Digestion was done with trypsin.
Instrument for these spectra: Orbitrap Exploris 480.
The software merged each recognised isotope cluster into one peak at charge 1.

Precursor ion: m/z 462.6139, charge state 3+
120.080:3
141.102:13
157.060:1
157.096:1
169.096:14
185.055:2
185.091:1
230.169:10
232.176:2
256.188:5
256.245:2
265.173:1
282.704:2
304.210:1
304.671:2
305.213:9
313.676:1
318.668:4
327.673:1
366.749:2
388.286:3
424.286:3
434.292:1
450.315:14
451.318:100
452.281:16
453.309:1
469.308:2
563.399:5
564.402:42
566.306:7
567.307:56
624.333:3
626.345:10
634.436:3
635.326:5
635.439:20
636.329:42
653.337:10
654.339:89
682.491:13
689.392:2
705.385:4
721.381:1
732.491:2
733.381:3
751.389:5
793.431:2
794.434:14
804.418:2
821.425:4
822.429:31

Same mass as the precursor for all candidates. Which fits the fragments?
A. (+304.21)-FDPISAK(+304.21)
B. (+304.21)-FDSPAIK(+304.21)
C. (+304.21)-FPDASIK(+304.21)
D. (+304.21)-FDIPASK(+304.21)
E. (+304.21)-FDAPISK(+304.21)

Answer: B

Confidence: firm
What each peak is: 120.080 -> F immonium, 141.102 -> int PA-CO, 157.096 -> int SP-CO, 169.096 -> int PA, 185.091 -> int SP, 282.704 -> y2++, 305.213 -> tag ion, 366.749 -> y4++, 424.286 -> a1, 434.292 -> y1-NH3, 451.318 -> y1, 452.281 -> b1, 564.402 -> y2, 567.307 -> b2, 626.345 -> a3, 635.439 -> y3, 636.329 -> b3-H2O, 654.339 -> b3, 732.491 -> y4, 733.381 -> b4-H2O, 751.389 -> b4, 794.434 -> a5, 804.418 -> b5-H2O, 822.429 -> b5